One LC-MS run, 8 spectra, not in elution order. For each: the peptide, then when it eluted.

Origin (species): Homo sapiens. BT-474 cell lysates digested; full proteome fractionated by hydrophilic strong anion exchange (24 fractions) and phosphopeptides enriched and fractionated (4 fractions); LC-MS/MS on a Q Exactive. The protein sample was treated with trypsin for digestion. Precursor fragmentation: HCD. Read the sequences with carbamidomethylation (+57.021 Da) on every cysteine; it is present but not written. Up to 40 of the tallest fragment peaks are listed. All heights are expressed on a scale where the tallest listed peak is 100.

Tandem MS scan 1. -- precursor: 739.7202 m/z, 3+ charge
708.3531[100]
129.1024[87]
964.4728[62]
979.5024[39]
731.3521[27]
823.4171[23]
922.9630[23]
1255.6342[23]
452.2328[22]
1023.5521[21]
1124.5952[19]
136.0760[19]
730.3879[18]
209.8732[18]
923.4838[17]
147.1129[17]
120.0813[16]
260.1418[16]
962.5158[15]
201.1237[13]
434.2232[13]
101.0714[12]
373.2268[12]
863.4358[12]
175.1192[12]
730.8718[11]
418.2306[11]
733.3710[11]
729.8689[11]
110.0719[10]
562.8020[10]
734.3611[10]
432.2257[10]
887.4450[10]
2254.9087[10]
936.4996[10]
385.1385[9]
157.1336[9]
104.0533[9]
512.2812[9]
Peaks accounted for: y1 +K (147.1129) | y6 (823.4171) | y7 +L (936.4996) | y8 +S (1023.5521) | y8²⁺ (512.2812) | y9 +T (1124.5952) | y9²⁺ (562.8020) | y10 +M (1255.6342) | y14²⁺ (887.4450) | y15²⁺ +A (922.9630) | y16²⁺ +L (979.5024) | b2 +MK (260.1418) | b3 +L (373.2268) | b7 (863.4358) | b7²⁺ (432.2257) | b8 +V (962.5158) | y1-H2O (129.1024) | imm Q (101.0714) | imm M (104.0533) | imm Y (136.0760)
Hits:
- MKLAQQYVMTSLQQEYKK | 99%
Retention time: 72.0 min

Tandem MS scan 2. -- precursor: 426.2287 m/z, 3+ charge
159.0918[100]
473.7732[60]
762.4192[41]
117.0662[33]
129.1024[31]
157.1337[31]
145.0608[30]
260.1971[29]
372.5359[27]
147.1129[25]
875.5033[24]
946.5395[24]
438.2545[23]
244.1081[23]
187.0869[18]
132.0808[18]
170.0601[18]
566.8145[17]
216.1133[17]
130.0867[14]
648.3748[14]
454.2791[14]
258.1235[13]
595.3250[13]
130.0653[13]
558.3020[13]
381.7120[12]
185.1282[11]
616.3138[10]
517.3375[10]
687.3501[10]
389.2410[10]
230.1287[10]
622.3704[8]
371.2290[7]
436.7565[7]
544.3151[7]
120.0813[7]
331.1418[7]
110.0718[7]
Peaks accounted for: y1 +K (147.1129) | y2 +L (260.1971) | y3 +E (389.2410) | y4 +K (517.3375) | y5 +M (648.3748) | y6 +N (762.4192) | y6²⁺ (381.7120) | y7 +L (875.5033) | y7²⁺ (438.2545) | y8 +A (946.5395) | y8²⁺ (473.7732) | y9²⁺ +W (566.8145) | y10²⁺ +G (595.3250) | b2 +SG (145.0608) | b3 +W (331.1418) | y1-H2O (129.1024) | y1-NH3 (130.0867) | y3-H2O (371.2290) | y9-NH3²⁺ (558.3020) | a2 (117.0662) | internal-AL-CO (157.1337) | internal-AL (185.1282) | internal-GW-CO (216.1133) | internal-WA-CO (230.1287) | internal-GW (244.1081) | internal-WA (258.1235) | imm W (159.0918)
Hits:
- SGWALNMKELK | 99%
Retention time: 73.8 min

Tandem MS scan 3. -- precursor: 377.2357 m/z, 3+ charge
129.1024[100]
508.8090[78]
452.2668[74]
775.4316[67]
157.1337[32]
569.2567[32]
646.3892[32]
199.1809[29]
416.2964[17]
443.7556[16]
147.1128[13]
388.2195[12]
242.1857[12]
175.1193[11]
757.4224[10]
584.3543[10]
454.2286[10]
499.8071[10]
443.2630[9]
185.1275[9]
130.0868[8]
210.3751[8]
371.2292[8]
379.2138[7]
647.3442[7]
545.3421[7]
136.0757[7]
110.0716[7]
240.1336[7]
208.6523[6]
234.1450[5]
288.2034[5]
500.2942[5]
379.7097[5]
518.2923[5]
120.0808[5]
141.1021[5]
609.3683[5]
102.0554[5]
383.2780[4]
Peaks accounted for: y1 +K (147.1128) | y3 +LR (416.2964) | y3²⁺ (208.6523) | y4 +E (545.3421) | y5 +T (646.3892) | y6 +E (775.4316) | y6²⁺ (388.2195) | y7²⁺ +K (452.2668) | y8²⁺ +L (508.8090) | y1-H2O (129.1024) | y1-NH3 (130.0868) | y6-H2O (757.4224) | y6-H2O²⁺ (379.2138) | y6-NH3²⁺ (379.7097) | y7-H2O²⁺ (443.2630) | y7-NH3²⁺ (443.7556) | y8-H2O²⁺ (499.8071) | y8-NH3²⁺ (500.2942) | b4-NH3²⁺ (234.1450) | a2 (199.1809) | p-H2O³⁺ (371.2292) | internal-LK (242.1857) | imm E (102.0554)
Hits:
- ILKETELRK | 99%
Retention time: 27.8 min

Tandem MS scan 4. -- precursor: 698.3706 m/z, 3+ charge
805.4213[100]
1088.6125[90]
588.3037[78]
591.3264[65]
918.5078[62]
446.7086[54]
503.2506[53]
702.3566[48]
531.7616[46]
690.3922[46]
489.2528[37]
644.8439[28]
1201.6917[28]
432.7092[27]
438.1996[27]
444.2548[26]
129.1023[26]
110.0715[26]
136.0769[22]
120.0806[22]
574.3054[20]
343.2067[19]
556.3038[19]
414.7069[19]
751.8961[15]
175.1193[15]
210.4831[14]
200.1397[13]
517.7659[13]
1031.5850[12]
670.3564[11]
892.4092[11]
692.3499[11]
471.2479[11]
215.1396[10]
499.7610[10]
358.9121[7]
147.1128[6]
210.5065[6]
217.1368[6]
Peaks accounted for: y1 +R (175.1193) | y3 +PA (343.2067) | y4 +T (444.2548) | y5 +F (591.3264) | y6 +V (690.3922) | y7 +D (805.4213) | y8 +L (918.5078) | y9 +L (1031.5850) | y10 +G (1088.6125) | y11 +I (1201.6917) | b7 (892.4092) | b7²⁺ (446.7086) | b8²⁺ +I (503.2506) | b9²⁺ +G (531.7616) | b10²⁺ +L (588.3037) | b11²⁺ +L (644.8439) | b12²⁺ +D (702.3566) | b13²⁺ +V (751.8961) | y5-NH3 (574.3054) | b7-NH3²⁺ (438.1996) | imm H (110.0715) | imm F (120.0806)
Hits:
- HM[Oxidation]KHENVIGLLDVFTPAR | 99%
Retention time: 94.4 min

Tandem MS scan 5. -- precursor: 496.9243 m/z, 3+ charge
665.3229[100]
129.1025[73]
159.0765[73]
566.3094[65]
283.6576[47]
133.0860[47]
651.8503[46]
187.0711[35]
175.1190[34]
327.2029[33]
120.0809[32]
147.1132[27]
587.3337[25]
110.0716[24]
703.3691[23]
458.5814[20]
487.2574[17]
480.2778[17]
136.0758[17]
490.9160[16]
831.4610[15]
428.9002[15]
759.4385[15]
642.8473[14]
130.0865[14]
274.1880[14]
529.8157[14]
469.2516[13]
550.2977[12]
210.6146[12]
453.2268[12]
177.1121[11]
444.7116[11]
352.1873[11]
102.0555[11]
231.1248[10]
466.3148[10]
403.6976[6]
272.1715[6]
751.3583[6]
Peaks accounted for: y1 +R (175.1190) | y3 +FF (469.2516) | y4 +P (566.3094) | y4²⁺ (283.6576) | y5 +H (703.3691) | y5²⁺ (352.1873) | y6 +K (831.4610) | y7²⁺ +K (480.2778) | y8²⁺ +V (529.8157) | y9²⁺ +D (587.3337) | y10²⁺ +E (651.8503) | y11³⁺ +A (458.5814) | b2 +DA (187.0711) | y10-H2O²⁺ (642.8473) | b8-H2O²⁺ (453.2268) | a2 (159.0765) | p-H2O³⁺ (490.9160) | imm E (102.0555) | imm H (110.0716) | imm F (120.0809)
Hits:
- DAEDVKKHPFFR | 99%
Retention time: 40.7 min

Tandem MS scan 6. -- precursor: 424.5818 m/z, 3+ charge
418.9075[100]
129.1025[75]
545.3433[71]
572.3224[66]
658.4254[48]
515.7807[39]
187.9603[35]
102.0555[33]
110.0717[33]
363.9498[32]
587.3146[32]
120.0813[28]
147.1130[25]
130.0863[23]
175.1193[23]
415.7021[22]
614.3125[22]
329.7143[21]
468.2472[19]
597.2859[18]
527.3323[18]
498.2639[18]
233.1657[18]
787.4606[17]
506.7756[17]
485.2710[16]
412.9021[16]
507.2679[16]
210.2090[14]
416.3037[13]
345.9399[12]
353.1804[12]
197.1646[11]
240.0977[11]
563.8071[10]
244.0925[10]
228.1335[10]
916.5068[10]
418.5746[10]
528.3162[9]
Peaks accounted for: y1 +K (147.1130) | y3 +RL (416.3037) | y4 +E (545.3433) | y5 +I (658.4254) | y5²⁺ (329.7143) | y6 +E (787.4606) | y7 +E (916.5068) | y8²⁺ +N (515.7807) | y9²⁺ +L (572.3224) | b4 (485.2710) | b5 +E (614.3125) | b8²⁺ +IER (506.7756) | y1-H2O (129.1025) | y1-NH3 (130.0863) | y4-H2O (527.3323) | y4-NH3 (528.3162) | y8-NH3²⁺ (507.2679) | y9-NH3²⁺ (563.8071) | b4-NH3 (468.2472) | b5-NH3 (597.2859) | b8-NH3²⁺ (498.2639) | p-H2O³⁺ (418.5746) | p-NH3³⁺ (418.9075) | internal-LN (228.1335) | internal-NE (244.0925) | imm E (102.0555)
Hits:
- KLNEEIERLK | 99%
Retention time: 44.2 min

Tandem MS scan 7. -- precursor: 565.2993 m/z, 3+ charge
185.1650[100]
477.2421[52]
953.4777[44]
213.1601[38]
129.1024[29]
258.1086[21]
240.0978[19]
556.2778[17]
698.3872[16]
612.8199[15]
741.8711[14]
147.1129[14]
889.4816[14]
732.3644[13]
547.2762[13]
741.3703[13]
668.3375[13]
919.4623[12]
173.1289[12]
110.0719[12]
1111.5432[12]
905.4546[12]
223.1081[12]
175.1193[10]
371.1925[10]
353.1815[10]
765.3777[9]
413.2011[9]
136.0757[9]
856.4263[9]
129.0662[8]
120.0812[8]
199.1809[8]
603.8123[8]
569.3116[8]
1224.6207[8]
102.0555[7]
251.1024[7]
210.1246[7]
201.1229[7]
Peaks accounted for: y1 +K (147.1129) | y4 +FM[Oxidation]K (569.3116) | y7 +SAE (856.4263) | y8 +P (953.4777) | y8²⁺ (477.2421) | y10 +GT (1111.5432) | y10²⁺ (556.2778) | y11 +L (1224.6207) | y11²⁺ (612.8199) | y13²⁺ +EQ (741.3703) | b2 +VI (213.1601) | y1-H2O (129.1024) | y8-CH4SO (889.4816) | y10-H2O²⁺ (547.2762) | y11-H2O²⁺ (603.8123) | y12-NH3²⁺ (668.3375) | y13-H2O²⁺ (732.3644) | a2 (185.1650) | internal-EQ-H2O (240.0978) | internal-EQ (258.1086) | internal-IEQ-H2O (353.1815) | internal-IEQ (371.1925) | imm E (102.0555) | imm F (120.0812) | y13²⁺ M+1 (741.8711)
Hits:
- VIEQLGTPSAEFM[Oxidation]KK | 99%
Retention time: 58.6 min

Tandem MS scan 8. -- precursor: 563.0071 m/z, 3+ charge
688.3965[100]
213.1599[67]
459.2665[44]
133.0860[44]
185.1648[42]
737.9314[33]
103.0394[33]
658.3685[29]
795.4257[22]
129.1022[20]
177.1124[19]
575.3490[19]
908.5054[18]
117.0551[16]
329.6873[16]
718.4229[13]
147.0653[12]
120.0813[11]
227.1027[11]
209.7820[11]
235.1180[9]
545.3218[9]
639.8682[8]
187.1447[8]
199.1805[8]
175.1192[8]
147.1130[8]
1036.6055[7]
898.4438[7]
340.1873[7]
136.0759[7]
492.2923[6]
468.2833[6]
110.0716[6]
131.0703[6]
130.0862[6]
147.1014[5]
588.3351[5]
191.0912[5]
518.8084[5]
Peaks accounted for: y1 +R (175.1192) | y5 (658.3685) | y5²⁺ (329.6873) | y6 +H (795.4257) | y7 +L (908.5054) | y8 +K (1036.6055) | y8²⁺ (518.8084) | y9²⁺ +I (575.3490) | y10²⁺ +E (639.8682) | y11²⁺ +P (688.3965) | y11³⁺ (459.2665) | y12²⁺ +V (737.9314) | y12³⁺ (492.2923) | b2 +IV (213.1599) | a2 (185.1648) | internal-PE (227.1027) | internal-HP (235.1180) | internal-PEI (340.1873) | internal-PEIK (468.2833) | internal-PEIKLH (718.4229) | imm H (110.0716)
Hits:
- IVVPEIKLHPWVTR | 99%
Retention time: 86.1 min